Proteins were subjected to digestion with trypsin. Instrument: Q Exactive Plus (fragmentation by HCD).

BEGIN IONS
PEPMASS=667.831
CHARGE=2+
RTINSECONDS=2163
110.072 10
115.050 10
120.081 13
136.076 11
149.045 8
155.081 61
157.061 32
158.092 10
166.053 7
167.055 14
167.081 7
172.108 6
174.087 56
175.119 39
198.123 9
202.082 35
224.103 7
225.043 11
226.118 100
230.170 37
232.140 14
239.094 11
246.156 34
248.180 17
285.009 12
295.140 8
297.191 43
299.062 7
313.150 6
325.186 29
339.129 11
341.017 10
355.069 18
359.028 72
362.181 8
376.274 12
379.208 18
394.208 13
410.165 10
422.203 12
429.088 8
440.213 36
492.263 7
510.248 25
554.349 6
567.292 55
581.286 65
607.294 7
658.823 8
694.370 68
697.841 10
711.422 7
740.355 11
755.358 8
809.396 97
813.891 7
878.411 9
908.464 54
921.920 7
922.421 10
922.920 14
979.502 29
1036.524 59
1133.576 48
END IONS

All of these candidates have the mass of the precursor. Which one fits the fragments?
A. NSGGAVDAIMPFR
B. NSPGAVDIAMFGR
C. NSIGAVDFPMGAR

The peptide is NSPGAVDIAMFGR (B).

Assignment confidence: 0.99
Assignments: immonium F at 120.081, int PG at 155.081, y(1)-NH3 at 158.092, a(2) at 174.087, y(1) at 175.119, b(2) at 202.082, int PGA at 226.118, y(2) at 232.140, int SPGA at 313.150, int PGAV at 325.186, b(4)-NH3 at 339.129, y(3)-NH3 at 362.181, y(3) at 379.208, b(5)-NH3 at 410.165, int PGAVD at 440.213, y(4) at 510.248, y(11)++ at 567.292, y(5) at 581.286, parent-H2O++ at 658.823, y(6) at 694.370, y(7) at 809.396, y(8) at 908.464, y(9) at 979.502, y(10) at 1036.524, y(11) at 1133.576